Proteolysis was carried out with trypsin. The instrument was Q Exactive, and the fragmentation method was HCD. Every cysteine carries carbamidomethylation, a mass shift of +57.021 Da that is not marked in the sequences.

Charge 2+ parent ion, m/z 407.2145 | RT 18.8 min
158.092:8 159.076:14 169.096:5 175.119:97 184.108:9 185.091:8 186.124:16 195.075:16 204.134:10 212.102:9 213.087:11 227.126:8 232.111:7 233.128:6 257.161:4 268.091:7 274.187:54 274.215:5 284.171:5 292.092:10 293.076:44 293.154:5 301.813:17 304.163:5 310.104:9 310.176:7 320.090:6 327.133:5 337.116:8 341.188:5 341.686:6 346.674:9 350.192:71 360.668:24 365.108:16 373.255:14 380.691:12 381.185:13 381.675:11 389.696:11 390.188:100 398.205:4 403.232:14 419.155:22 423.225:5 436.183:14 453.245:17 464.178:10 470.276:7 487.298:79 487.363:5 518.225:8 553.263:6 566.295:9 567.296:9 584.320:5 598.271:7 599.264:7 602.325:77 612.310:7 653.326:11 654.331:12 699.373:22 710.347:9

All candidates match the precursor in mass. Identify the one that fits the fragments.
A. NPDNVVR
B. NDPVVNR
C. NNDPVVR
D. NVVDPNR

The answer is A. Matching b and y ions: 9 for A, 5 for B, 5 for C and 3 for D.

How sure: 99%
Fragment annotation: 158.092 is y1-NH3 | 175.119 is y1 | 184.108 is a2 | 185.091 is internal-PD-CO | 195.075 is b2-NH3 | 212.102 is b2 | 213.087 is internal-PD | 257.161 is y2-NH3 | 274.187 is y2 | 293.154 is y5-NH3++ | 310.104 is b3-NH3 | 327.133 is b3 | 341.188 is y6-H2O++ | 350.192 is y6++ | 373.255 is y3 | 398.205 is parent-H2O++ | 470.276 is y4-NH3 | 487.298 is y4 | 584.320 is y5-H2O | 602.325 is y5 | 699.373 is y6